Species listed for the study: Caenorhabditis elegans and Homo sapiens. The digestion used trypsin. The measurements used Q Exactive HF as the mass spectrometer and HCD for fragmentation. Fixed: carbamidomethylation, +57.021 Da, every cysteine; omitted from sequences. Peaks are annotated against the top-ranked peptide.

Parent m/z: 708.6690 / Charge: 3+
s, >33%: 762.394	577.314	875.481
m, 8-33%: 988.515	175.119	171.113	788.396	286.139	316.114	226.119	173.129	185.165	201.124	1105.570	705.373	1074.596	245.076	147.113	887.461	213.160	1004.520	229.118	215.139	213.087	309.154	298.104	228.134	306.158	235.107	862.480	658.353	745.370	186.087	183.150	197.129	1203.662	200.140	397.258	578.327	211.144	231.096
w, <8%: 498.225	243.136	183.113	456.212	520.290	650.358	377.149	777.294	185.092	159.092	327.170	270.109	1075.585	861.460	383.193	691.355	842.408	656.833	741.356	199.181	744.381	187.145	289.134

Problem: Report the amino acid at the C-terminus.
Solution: Arginine (R).

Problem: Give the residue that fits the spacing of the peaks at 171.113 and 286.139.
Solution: Difference 115.026, in line with aspartate (D) (residue mass 115.027).

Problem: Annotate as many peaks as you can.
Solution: y1 +R = 175.12; y2 +M = 306.16; y4 +TI = 520.29; y5 +G = 577.31; y6 +Q = 705.37; y7 +G = 762.39; y8 +I = 875.48; y9 +E = 1004.52; y10 +T = 1105.57; b2 +GL = 171.11; b3 +D = 286.14; y2-NH3 = 289.13; y7-H2O = 744.38; y7-NH3 = 745.37; y12-H2O 2+ = 656.83; b7-NH3 = 777.29; int. PQTE = 456.21

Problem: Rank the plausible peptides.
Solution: GLDFCNSPQTEIGQGTIMR - confident
Another precursor seems to contribute: EDALTVFEDHIK, 2+, precursor 708.86. Ions: y1 = 147.11; b2 = 245.08; b3 = 316.11; y3 = 397.26; y6 = 788.40; y7 = 887.46; y8 = 988.52